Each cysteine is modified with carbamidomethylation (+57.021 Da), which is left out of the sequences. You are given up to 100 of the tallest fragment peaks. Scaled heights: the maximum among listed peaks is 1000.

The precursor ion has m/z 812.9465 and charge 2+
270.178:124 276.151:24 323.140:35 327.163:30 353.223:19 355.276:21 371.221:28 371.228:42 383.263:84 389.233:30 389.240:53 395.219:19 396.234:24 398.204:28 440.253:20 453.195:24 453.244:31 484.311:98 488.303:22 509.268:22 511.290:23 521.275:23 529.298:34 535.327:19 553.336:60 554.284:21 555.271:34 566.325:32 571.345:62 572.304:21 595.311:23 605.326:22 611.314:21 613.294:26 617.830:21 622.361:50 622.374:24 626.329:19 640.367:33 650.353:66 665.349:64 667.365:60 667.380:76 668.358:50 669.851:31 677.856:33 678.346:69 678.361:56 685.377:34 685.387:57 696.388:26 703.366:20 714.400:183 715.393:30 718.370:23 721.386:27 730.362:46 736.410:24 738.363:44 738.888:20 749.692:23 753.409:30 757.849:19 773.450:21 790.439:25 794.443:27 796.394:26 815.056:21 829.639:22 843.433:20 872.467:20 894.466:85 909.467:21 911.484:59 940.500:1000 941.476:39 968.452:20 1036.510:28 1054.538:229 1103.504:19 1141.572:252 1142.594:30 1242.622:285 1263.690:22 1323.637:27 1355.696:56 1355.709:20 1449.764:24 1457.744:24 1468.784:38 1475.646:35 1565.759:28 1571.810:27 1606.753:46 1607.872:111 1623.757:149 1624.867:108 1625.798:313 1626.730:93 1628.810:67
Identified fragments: {"276.151": "y2 +EK", "389.240": "y3 +L", "488.303": "y4 +V", "714.400": "y6 +PE", "843.433": "y7 +E", "940.500": "y8 +P", "1054.538": "y9 +N", "1141.572": "y10 +S", "1242.622": "y11 +T", "1355.709": "y12 +I", "678.361": "y12 2+", "1468.784": "y13 +I", "270.178": "b3 +GVI", "383.263": "b4 +I", "484.311": "b5 +T", "571.345": "b6 +S", "685.387": "b7 +N", "911.484": "b9 +PE", "371.228": "y3-H2O", "696.388": "y6-H2O", "613.294": "y11-NH3 2+", "669.851": "y12-NH3 2+", "553.336": "b6-H2O", "667.380": "b7-H2O", "668.358": "b7-NH3", "894.466": "b9-NH3", "1624.867": "precursor", "453.195": "internal PEPE", "665.349": "internal PEPEVL"}
Match: GVIITSNPEPEVLEK (99%)
Chemical formula: C72H121N17O25 | Monoisotopic mass: 1623.8720 Da | Error: +4.0 ppm | Bond coverage: 11 of 14 | Protein match: ATP-grasp domain-containing protein (D1632_06535, A0A3M7L972) | Residues: 160-174 | Measured neutral mass: 1623.878 Da | Stretches of unproven order: G1-V2, P10-E11, E14-K15

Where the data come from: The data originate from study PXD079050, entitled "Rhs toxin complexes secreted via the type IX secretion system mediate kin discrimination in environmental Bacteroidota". The sample analysed here came from Chryseobacterium nematophagum. The protein sample was treated with trypsin for digestion. The mass spectrometer was timsTOF HT.